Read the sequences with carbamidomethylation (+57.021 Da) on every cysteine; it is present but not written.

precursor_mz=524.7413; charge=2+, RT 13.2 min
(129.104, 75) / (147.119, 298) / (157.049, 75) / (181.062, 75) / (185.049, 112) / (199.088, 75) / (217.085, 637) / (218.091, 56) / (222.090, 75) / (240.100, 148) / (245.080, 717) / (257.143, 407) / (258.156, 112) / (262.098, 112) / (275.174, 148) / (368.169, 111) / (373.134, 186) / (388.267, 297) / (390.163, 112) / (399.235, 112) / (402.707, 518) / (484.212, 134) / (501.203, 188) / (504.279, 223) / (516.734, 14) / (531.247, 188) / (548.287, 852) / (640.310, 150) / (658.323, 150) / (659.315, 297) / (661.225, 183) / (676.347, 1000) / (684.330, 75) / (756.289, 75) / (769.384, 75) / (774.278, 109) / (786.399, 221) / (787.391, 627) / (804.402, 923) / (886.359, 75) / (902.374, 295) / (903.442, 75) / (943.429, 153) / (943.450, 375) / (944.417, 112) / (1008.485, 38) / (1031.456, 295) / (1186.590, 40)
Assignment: DEQQCLQK
Confidence in the match: 99%
Calculated monoisotopic mass: 1047.4655 Da | Precursor error: +2.4 ppm | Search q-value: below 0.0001 | Measured neutral mass: 1047.468 Da
Annotation: 129.104 = y1-H2O, 217.085 = a2, 245.080 = b2, 275.174 = y2, 373.134 = b3, 402.707 = y6^2, 501.203 = b4, 548.287 = y4, 659.315 = y5-NH3, 661.225 = b5, 676.347 = y5, 756.289 = b6-H2O, 787.391 = y6-NH3, 804.402 = y6, 902.374 = b7

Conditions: Protein cleavage by trypsin.